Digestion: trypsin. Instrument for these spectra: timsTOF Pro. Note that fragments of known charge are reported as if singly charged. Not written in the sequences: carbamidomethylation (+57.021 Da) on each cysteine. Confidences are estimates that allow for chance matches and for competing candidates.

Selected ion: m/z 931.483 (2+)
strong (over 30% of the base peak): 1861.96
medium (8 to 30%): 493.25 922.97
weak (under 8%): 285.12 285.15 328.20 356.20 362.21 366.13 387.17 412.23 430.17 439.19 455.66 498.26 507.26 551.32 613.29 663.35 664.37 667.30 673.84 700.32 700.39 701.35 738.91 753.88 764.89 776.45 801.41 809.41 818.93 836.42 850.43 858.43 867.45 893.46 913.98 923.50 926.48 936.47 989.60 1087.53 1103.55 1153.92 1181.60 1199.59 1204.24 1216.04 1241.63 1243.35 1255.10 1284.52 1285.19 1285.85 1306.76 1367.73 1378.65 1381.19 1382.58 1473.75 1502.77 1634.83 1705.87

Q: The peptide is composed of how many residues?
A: 18 residues.

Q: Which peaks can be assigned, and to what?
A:
- y4, 498.26
- y5, 613.29
- y6, 700.32
- y8, 926.48
- y10, 1199.59
- y13++, 753.88
- y15, 1634.83
- y16, 1705.87
- b4, 285.15
- b6, 493.25
- b8, 663.35
- b9, 776.45
- b10, 936.47
- b17++, 858.43
- y10-H2O, 1181.60
- y15-NH3++, 809.41
- b14-H2O++, 673.84
- precursor-NH3++, 922.97
- int(SDHV), 439.19

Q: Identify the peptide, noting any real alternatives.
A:
#1 GVAGAHGLLCLLSDHVDK	0.99

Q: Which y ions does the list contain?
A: y4, y5, y6, y8, y10, y13, y15 and y16.